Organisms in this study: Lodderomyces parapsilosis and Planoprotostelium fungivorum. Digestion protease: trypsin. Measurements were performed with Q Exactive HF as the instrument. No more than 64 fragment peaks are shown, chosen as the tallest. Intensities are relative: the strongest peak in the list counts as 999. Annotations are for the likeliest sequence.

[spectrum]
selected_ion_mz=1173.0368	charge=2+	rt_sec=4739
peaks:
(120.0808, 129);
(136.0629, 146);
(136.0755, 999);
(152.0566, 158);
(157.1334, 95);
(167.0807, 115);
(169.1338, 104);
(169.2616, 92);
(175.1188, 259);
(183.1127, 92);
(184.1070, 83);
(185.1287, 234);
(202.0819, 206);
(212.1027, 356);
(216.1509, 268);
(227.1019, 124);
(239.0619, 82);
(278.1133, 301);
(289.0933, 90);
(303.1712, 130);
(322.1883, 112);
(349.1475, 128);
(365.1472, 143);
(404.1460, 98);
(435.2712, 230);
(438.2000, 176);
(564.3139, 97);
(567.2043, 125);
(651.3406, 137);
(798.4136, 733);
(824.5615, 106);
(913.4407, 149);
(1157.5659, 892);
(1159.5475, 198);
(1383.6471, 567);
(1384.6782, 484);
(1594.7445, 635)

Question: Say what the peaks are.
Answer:
m/z 120.0808: imm(F)
m/z 136.0755: imm(Y)
m/z 157.1334: a2
m/z 175.1188: y1
m/z 184.1070: internal PN-CO
m/z 185.1287: b2
m/z 202.0819: internal NS
m/z 212.1027: internal PN
m/z 227.1019: internal PE
m/z 278.1133: internal YN
m/z 322.1883: y2
m/z 349.1475: internal AYN
m/z 365.1472: internal YNS
m/z 435.2712: y3
m/z 438.2000: internal PNPE
m/z 564.3139: y4
m/z 651.3406: y5
m/z 798.4136: y6
m/z 913.4407: y7
m/z 1157.5659: y9
m/z 1383.6471: y11
m/z 1594.7445: y13

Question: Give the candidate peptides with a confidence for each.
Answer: LAYNSSDPNPEPFDFSELFR
Certainty: 0.99

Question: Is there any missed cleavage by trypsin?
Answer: Missed sites: 0.